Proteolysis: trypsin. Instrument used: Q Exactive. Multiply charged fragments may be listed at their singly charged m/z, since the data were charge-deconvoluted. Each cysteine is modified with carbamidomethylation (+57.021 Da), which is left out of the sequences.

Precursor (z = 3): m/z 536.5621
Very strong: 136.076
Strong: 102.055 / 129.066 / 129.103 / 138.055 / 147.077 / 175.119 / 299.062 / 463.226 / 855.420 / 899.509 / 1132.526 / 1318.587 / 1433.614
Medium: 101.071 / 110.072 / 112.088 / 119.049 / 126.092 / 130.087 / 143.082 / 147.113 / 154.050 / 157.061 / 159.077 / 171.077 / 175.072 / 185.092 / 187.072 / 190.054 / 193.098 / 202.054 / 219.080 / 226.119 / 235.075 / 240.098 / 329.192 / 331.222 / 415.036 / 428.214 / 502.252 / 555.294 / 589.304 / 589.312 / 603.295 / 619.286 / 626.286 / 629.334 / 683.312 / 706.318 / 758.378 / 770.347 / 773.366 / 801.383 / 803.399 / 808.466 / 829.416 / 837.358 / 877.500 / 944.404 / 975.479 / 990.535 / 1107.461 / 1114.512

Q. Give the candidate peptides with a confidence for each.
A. SSDGEEAEVDEERR - 0.99

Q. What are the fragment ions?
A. y1 (175.119), y2 (331.222), y4 (589.304), y6 (803.399), y8++ (502.252), y9 (1132.526), y11 (1318.587), y12 (1433.614), b2 (175.072), y9-H2O (1114.512), b2-H2O (157.061), a2 (147.077), immonium E (102.055), immonium R-NH3 (112.088)

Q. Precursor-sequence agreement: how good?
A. Theoretical m/z 536.5642; mass error -3.9 ppm.

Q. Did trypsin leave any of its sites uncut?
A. n = 1; after R13.

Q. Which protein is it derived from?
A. Transcription elongation factor SPT5 (SUPT5H, O00267), residues 18 to 31.